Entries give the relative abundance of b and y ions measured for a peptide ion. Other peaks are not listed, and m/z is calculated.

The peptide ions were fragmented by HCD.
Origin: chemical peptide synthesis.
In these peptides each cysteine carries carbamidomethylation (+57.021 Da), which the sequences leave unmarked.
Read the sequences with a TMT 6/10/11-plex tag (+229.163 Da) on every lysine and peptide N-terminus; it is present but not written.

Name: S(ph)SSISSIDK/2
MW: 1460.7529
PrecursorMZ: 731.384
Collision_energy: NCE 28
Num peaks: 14
376.276 400 y1
397.169 110 b1
484.201 20 b2
491.303 70 y2
571.233 10 b3
604.387 30 y3
684.317 30 b4
691.419 999 y4
771.349 10 b5
778.451 120 y5
891.535 30 y6
978.567 20 y7
1065.599 60 y8
1086.492 60 b8

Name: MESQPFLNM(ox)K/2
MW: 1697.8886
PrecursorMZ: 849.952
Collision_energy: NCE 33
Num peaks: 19
361.211 440 b1
376.276 609 y1
490.253 679 b2
497.783 30 y6^2
523.311 80 y2
577.285 410 b3
637.354 130 y3
705.344 999 b4
750.438 70 y4
802.397 60 b5
897.507 20 y5
949.465 200 b6
994.559 200 y6
1062.549 140 b7
1122.618 20 y7
1176.592 100 b8
1209.650 40 y8
1323.627 20 b9
1338.693 30 y9

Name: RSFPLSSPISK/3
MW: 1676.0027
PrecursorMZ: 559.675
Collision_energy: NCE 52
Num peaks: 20
193.639 230 b1^2
237.155 280 b2^2
310.690 180 b3^2
337.226 80 y4^2
359.216 519 b4^2
376.276 340 y1
386.271 160 b1
415.758 130 b5^2
459.274 60 b6^2
463.308 999 y2
473.303 90 b2
502.790 20 b7^2
576.392 280 y3
620.372 100 b3
673.445 120 y4
717.424 40 b4
760.477 20 y5
830.509 20 b5
847.509 20 y6
917.541 10 b6